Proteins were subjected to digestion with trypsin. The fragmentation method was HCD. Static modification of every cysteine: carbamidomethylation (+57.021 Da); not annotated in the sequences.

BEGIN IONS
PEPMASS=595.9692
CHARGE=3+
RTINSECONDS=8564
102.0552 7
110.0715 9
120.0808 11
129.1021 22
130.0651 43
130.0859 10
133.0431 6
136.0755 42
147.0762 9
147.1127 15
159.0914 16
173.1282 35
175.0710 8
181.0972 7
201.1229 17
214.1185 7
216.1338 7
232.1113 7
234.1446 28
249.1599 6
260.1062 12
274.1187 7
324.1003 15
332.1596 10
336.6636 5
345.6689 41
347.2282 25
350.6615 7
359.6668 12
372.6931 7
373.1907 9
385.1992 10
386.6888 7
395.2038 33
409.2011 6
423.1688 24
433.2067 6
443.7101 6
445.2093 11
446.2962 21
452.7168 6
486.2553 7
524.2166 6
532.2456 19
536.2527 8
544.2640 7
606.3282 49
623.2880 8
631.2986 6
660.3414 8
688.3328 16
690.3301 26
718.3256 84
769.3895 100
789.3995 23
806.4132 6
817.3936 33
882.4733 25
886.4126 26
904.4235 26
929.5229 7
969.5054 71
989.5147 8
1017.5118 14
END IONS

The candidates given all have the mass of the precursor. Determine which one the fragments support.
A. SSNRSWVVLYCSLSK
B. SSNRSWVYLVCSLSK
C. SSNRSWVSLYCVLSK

C
How many b and y ions match? 12 for A, 12 for B and 19 for C.

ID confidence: 0.99
Assigned peaks:
769.3895 → y6
718.3256 → b6
969.5054 → y8
606.3282 → y5
136.0755 → imm(Y)
173.1282 → internal SL-28
817.3936 → b7
234.1446 → y2
886.4126 → b8-18
904.4235 → b8
690.3301 → a6
347.2282 → y3
882.4733 → y7
423.1688 → internal YCV
789.3995 → a7
129.1021 → y1-18
446.2962 → y4
532.2456 → b5
201.1229 → internal SL
159.0914 → imm(W)
147.1127 → y1
324.1003 → internal YC
1017.5118 → b9
260.1062 → internal CV
359.6668 → b6(2+)
130.0859 → y1-17
385.1992 → y6(2+)
373.1907 → internal CVL
147.0762 → a2
175.0710 → b2
536.2527 → internal LYCV
989.5147 → a9
544.2640 → internal NRSW
274.1187 → internal SW
350.6615 → b6-18(2+)
216.1338 → y2-18
232.1113 → internal CV-28
524.2166 → internal SLYC
806.4132 → y13(2+)
443.7101 → b8-18(2+)
452.7168 → b8(2+)
133.0431 → imm(C(cam))
409.2011 → b7(2+)